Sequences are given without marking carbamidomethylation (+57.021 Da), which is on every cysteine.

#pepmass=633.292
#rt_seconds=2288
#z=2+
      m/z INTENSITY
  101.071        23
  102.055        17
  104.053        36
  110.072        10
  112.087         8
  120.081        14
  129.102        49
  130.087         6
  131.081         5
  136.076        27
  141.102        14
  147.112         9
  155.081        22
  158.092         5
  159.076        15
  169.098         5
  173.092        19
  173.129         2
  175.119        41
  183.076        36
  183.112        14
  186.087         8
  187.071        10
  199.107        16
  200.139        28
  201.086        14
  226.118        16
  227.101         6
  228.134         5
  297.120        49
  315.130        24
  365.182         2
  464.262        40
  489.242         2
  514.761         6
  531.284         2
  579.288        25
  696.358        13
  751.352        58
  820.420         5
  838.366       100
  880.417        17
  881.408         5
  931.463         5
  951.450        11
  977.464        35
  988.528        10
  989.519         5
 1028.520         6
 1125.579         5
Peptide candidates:
1. EANISGDDAFAR, 0.99
Chemical formula: C52H80N16O21 | Monoisotopic mass: 1264.5684 Da | Matched intensity: 52% | Backbone bonds with an ion: 6 of 11 | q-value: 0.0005 | Protein match: Syntaxin-71 (SYP71, Q9SF29) | Position in protein: 27-38 | Taxon: Arabidopsis thaliana | Observed mass: 1264.569 Da | Order taken from the database: E1-A2, S5-D7, A9-A11
Assignments: y8 838.366 | b3-H2O 297.120 | y1 175.119 | y4 464.262 | b2-H2O 183.076 | internal-NI-CO 200.139 | y5 579.288 | b3 315.130 | a2 173.092 | a1 102.055 | internal-DA-CO 159.076 | immonium F 120.081 | b2 201.086 | y9 951.450 | internal-DA 187.071 | immonium R-NH3 112.087 | internal-AN 186.087 | y1-NH3 158.092 | internal-NI 228.134

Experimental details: In terms of species, the sample is from Arabidopsis thaliana. Recorded for this sample: strain: Col-0; material: roots; treatment: naphthyl acetic acid; dose: 5 µM; time: 3 days after treatment (17 days growth); medium: 0.3x Murashige and Skoog, 1% sucrose, liquid; extract: anti-GFP co-immunoprecipitation of crosslinked microsomes. Cleavage enzyme: trypsin. What were the spectra measured on? Q Exactive.